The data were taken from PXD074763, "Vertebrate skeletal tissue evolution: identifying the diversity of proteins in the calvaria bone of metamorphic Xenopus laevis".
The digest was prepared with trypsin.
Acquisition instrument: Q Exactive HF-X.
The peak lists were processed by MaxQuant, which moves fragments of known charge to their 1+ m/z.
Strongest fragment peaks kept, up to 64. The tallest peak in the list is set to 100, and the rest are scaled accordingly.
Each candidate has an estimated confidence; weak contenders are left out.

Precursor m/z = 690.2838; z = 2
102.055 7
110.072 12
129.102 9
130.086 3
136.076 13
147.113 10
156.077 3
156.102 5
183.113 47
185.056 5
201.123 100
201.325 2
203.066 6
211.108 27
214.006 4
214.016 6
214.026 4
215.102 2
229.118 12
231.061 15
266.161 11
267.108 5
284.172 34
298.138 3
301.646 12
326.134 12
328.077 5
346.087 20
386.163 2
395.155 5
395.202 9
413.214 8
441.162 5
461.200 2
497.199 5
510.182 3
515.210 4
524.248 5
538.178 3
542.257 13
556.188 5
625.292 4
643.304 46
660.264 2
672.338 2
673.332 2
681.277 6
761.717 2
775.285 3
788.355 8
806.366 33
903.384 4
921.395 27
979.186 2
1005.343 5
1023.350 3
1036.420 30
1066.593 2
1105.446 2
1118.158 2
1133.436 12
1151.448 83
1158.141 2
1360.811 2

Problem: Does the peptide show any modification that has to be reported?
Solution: No modifications to list.

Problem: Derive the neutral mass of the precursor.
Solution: 1378.553 Da [(m/z − 1.00728) × 2].

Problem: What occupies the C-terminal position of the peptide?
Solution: K (lysine).

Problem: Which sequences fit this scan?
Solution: EVDDDYTEEHK, almost certain

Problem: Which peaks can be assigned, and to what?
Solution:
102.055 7 a1
110.072 12 Imm-H
129.102 9 y1-H2O
130.086 3 y1-NH3
136.076 13 Imm-Y
147.113 10 y1
156.077 3 ?
156.102 5 ?
183.113 47 ?
185.056 5 ?
201.123 100 a2
201.325 2 ?
203.066 6 internal-DD-CO
211.108 27 b2-H2O
214.006 4 ?
214.016 6 ?
214.026 4 ?
215.102 2 internal-VD
229.118 12 b2
231.061 15 internal-DD
266.161 11 y2-H2O
267.108 5 internal-EH
284.172 34 y2
298.138 3 ?
301.646 12 ?
326.134 12 b3-H2O
328.077 5 ?
346.087 20 internal-DDD
386.163 2 ?
395.155 5 ?
395.202 9 y3-H2O
413.214 8 y3
441.162 5 b4-H2O
461.200 2 y7 2+
497.199 5 internal-TEEH
510.182 3 ?
515.210 4 ?
524.248 5 y4-H2O
538.178 3 ?
542.257 13 y4
556.188 5 b5-H2O
625.292 4 y5-H2O
643.304 46 y5
660.264 2 ?
672.338 2 ?
673.332 2 ?
681.277 6 parent-H2O 2+
761.717 2 ?
775.285 3 ?
788.355 8 y6-H2O
806.366 33 y6
903.384 4 y7-H2O
921.395 27 y7
979.186 2 ?
1005.343 5 ?
1023.350 3 ?
1036.420 30 y8
1066.593 2 ?
1105.446 2 ?
1118.158 2 ?
1133.436 12 y9-H2O
1151.448 83 y9
1158.141 2 ?
1360.811 2 ?

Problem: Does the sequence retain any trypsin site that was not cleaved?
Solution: It has none.

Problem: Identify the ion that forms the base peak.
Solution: The ion a2 gives the peak at m/z 201.123; it corresponds to the first 2 residues (EV), charge 1+, minus CO.